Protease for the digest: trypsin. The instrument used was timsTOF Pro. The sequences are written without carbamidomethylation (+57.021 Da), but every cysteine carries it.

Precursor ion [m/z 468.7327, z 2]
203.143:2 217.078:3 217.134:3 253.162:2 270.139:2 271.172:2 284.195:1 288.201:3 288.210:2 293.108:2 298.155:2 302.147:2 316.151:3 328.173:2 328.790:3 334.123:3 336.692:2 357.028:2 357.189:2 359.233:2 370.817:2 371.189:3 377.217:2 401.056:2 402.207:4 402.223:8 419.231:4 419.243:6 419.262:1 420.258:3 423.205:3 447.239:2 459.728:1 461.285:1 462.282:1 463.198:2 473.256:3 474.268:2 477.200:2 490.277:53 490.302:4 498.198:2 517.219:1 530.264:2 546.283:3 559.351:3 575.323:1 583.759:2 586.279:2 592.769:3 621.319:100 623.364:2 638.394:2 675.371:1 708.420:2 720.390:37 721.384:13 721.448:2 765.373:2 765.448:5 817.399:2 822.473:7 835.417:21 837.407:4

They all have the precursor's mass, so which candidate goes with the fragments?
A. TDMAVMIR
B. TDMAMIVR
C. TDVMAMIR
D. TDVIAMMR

C, which is TDVMAMIR.

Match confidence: 99%
Peak identities: 288.201 (y2), 419.243 (y3), 490.277 (y4), 621.319 (y5), 720.390 (y6), 835.417 (y7), 217.078 (b2), 316.151 (b3), 271.172 (y2-NH3), 402.223 (y3-NH3), 473.256 (y4-NH3), 817.399 (y7-H2O), 459.728 (prec-H2O^2+), 334.123 (int. MAM)